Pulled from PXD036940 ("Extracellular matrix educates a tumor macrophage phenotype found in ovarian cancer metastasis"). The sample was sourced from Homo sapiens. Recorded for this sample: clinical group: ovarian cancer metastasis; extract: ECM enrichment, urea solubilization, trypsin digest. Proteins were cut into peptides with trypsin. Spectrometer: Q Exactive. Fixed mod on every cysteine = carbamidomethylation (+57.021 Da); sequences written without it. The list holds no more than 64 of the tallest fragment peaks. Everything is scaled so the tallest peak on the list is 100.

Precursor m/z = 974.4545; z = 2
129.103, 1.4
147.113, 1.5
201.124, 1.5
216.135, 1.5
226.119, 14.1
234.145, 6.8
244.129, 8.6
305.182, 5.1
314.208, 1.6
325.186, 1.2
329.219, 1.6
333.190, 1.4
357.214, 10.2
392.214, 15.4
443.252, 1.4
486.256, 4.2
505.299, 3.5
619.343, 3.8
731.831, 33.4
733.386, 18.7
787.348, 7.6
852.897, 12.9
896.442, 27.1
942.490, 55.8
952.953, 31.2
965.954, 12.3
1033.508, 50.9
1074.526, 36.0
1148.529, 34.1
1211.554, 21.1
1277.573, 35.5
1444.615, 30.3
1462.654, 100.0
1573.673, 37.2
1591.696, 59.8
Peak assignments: 147.113 y1, 234.145 y2, 305.182 y3, 392.214 y4, 505.299 y5, 619.343 y6, 733.386 y7, 896.442 y8, 1033.508 y9, 1148.529 y10, 1277.573 y11, 1462.654 y13, 731.831 y13 2+, 1591.696 y14, 852.897 y15 2+, 244.129 b2, 357.214 b3, 486.256 b4, 129.103 y1-H2O, 1573.673 y14-H2O, 787.348 y14-H2O 2+, 226.119 b2-H2O, 216.135 a2, 329.219 a3, 965.954 precursor-NH3 2+, 201.124 internal-LS
Proposed peptides:
#1 [Carbamyl]-SLLEGQEDHYNNLSASK (prob. 90%)
Theoretical neutral mass: 1946.8970 Da; Error: -1.3 ppm; Matched intensity: 74%; Bond coverage: 14 of 16; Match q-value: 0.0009; Protein: Keratin, type I cytoskeletal 19 (KRT19, P08727); Residues: 382-398